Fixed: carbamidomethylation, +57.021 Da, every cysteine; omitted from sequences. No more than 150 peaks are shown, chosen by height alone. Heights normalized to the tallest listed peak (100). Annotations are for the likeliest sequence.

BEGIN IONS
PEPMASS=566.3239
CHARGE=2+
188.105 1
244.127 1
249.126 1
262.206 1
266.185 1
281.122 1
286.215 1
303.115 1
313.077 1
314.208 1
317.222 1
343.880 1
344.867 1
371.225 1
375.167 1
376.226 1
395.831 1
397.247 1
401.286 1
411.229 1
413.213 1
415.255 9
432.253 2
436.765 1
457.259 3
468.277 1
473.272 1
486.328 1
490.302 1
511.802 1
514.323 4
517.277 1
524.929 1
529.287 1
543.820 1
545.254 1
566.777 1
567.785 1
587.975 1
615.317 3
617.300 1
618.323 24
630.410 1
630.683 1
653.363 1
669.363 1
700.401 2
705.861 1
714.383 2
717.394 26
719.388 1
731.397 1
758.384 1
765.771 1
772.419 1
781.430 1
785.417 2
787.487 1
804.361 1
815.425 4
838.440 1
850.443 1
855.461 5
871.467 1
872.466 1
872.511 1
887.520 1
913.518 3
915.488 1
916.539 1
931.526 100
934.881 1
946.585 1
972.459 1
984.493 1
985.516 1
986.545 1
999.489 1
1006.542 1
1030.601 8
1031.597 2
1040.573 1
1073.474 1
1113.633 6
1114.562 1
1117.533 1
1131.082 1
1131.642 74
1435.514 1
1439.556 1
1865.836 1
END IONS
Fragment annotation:
317.222: y3
618.323: y5
717.394: y6
931.526: y7
1030.601: y8
415.255: b3
514.323: b4
700.401: b5
815.425: b6
913.518: y7-H2O
457.259: y7-H2O^2
397.247: b3-H2O
486.328: a4
1131.642: p
286.215: int(VK[hydroxyisobutyryl]-CO)
314.208: int(VK[hydroxyisobutyryl])
615.317: int(K[hydroxyisobutyryl]VWD)
1031.597: y8 13C
Peptide: TVK[hydroxyisobutyryl]VWDVAK
Probability correct: 90%
Modified residues: hydroxyisobutyrylation on K3; Molecular formula: C53H86N12O15; Calculated mass: 1130.6336 Da; Matched intensity: 80%; Bonds covered: 6 of 8; Stretches of unproven order: V7-K9

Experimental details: organism=Mus musculus. Recorded for this sample: material: kidney. The proteins underwent trypsin digestion. Analysis was carried out on timsTOF Pro. The peak lists were processed by MaxQuant, which moves fragments of known charge to their 1+ m/z.